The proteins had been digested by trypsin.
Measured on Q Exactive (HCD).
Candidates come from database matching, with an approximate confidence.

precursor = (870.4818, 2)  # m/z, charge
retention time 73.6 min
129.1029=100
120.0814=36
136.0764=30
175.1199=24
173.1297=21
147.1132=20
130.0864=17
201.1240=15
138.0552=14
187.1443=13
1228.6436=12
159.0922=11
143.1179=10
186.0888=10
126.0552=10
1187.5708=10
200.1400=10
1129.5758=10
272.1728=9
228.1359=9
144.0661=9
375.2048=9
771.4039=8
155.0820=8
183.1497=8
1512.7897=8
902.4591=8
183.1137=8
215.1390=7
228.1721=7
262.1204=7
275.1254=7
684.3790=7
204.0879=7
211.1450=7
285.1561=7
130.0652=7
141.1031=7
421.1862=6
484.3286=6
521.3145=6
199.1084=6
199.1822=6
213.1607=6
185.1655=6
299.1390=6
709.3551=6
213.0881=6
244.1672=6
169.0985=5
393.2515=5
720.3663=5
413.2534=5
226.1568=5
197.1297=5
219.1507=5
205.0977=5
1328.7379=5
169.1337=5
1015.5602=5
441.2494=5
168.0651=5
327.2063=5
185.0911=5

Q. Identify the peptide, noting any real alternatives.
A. VKGQVVNIMSYGAFVK
ID confidence: firm, 99%

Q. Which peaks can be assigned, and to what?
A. 120.0814: F immonium, 129.1029: y1-H2O, 130.0864: y1-NH3, 136.0764: Y immonium, 147.1132: y1, 211.1450: b2-NH3, 228.1721: b2, 285.1561: internal GQV, 327.2063: internal QVV, 375.2048: internal GAFV, 393.2515: y3, 413.2534: b4, 441.2494: internal QVVN, 521.3145: y5, 684.3790: y6, 771.4039: y7, 902.4591: y8, 1129.5758: y10, 1228.6436: y11, 1512.7897: y14

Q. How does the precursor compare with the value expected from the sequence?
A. Calculation gives m/z 870.4793, hence an error of +2.9 ppm.

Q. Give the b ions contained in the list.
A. b2 and b4.